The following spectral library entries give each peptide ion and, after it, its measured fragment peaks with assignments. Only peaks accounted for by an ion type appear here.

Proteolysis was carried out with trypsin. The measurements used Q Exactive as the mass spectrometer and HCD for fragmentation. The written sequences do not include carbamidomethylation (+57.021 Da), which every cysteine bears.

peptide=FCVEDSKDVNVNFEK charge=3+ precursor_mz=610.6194
129.103 86 <y1-H2O>
130.087 20 <y1-NH3>
133.044 8 <imm(C(cam))>
147.114 42 <y1>
258.147 21 <y2-H2O>
276.157 23 <y2>
280.113 37 <a2>
308.107 96 <b2>
331.163 21 <int(DSK)>
423.226 34 <y3>
520.249 14 <y4-NH3>
537.268 60 <y4>
590.309 49 <y10 2+>
636.338 23 <y5>
647.827 34 <y11 2+>
703.340 31 <y12-H2O 2+>
712.345 65 <y12 2+>
750.378 54 <y6>
761.878 94 <y13 2+>
841.889 72 <y14 2+>
849.451 32 <y7>
964.474 100 <y8>
1294.646 21 <y11>
Probability: 0.99